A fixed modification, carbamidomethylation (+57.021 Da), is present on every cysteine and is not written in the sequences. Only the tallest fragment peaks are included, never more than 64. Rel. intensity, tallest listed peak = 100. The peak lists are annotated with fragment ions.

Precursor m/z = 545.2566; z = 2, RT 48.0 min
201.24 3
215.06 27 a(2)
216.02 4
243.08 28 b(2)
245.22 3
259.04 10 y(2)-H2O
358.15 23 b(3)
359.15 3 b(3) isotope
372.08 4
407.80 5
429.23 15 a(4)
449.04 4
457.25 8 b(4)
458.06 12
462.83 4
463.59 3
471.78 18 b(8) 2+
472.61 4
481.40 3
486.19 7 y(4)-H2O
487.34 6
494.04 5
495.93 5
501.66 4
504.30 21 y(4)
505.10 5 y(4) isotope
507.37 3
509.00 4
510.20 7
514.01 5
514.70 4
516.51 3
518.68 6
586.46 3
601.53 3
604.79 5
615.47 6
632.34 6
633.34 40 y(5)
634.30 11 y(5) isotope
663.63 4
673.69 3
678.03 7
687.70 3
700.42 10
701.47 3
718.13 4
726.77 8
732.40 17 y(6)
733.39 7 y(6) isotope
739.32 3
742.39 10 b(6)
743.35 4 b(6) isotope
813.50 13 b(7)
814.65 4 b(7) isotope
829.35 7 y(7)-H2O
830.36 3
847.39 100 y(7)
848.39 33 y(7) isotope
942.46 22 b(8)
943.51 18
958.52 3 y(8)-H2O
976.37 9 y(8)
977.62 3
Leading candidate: LEDVERAEE [99%]
Chemical formula: C44H72N12O20 | Calculated monoisotopic mass: 1088.4986 Da | Precursor mass error: +0.1 ppm | Protein: Pre-mRNA-splicing factor cwf10 (cwf10, O94316) | Protein's organism: Schizosaccharomyces pombe

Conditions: Sample from Schizosaccharomyces pombe OY26. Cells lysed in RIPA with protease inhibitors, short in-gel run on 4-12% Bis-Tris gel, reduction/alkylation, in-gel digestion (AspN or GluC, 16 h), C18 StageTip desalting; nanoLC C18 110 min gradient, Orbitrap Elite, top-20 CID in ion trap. The peptides result from digestion with Glu-C. Peptides were fragmented with CID and the spectra were recorded on LTQ Orbitrap Elite. MS2 resolution: low (0.5 m/z tolerance).